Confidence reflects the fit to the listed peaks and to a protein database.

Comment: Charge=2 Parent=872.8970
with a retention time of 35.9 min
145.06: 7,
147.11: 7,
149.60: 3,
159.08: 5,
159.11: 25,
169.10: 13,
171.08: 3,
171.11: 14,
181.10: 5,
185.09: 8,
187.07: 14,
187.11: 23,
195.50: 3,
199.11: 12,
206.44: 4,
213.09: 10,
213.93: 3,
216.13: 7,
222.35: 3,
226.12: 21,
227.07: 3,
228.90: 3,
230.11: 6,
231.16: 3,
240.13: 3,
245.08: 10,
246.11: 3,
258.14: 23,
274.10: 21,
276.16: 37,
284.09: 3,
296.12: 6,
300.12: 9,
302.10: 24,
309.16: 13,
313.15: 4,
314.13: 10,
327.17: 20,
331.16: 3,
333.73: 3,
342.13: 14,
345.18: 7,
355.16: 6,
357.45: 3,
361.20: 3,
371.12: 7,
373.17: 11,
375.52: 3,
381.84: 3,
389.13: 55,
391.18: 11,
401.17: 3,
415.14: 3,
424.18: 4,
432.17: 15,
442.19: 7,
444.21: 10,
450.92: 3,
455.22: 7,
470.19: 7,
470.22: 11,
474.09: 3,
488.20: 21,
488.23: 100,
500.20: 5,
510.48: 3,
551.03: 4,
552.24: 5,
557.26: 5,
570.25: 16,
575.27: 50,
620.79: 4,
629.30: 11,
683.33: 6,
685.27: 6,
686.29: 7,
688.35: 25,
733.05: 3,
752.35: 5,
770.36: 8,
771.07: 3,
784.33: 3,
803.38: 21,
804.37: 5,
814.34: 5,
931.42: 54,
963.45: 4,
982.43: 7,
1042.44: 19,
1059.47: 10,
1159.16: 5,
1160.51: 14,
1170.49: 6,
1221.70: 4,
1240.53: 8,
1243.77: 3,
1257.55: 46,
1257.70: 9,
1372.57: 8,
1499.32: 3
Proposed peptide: VSGEDPTQGADLSPDEK
Estimated confidence: almost certain
Runners-up: nothing close
Modified residues: none
Formula: C71H113N19O32
Calculated monoisotopic mass: 1743.7799 Da
Mass error: -0.3 ppm
Protein match: A-kinase anchor protein 12 (AKAP12, Q02952)
Position in protein: 471-487
Species: Homo sapiens
Measured neutral mass: 1743.779 Da
Order taken from the database: V1-S2, G3-E4, P6-T7, G9-A10
Peak annotations: 145.06: internal SG | 147.11: y1 | 159.08: internal GE-CO | 159.11: a2 | 169.10: b2-H2O | 171.11: internal PT-CO | 181.10: internal PT-H2O | 185.09: internal SP | 187.07: internal GE | 187.11: b2 | 199.11: internal PT | 213.09: internal DP | 216.13: a3 | 226.12: b3-H2O | 227.07: internal ED-H2O | 230.11: internal TQ | 245.08: internal ED | 258.14: y2-H2O | 274.10: internal SGE | 276.16: y2 | 284.09: internal GED-H2O | 296.12: internal DPT-H2O | 300.12: internal SPD | 302.10: internal GED | 309.16: internal PTQ-H2O | 314.13: internal DPT | 327.17: internal PTQ | 342.13: internal EDP | 345.18: a4 | 355.16: b4-H2O | 373.17: b4 | 389.13: internal SGED | 391.18: y3 | 442.19: internal DPTQ | 455.22: internal PTQGA | 470.19: b5-H2O | 470.22: y4-H2O | 488.20: b5 | 488.23: y4 | 557.26: y5-H2O | 570.25: internal PTQGAD | 575.27: y5 | 620.79: y12-NH3 2+ | 629.30: y12 2+ | 686.29: b7 | 688.35: y6 | 803.38: y7 | 814.34: b8 | 1240.53: b13-NH3 | 1257.55: b13

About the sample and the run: The material is from Homo sapiens. Sample details: clinical group: histologically normal; time: adult; material: ovary; extract: basic reversed-phase peptide fractionation; method: basic reversed-phase fractionation, LTQ Orbitrap Elite; fraction: 12. The fragmentation method was HCD.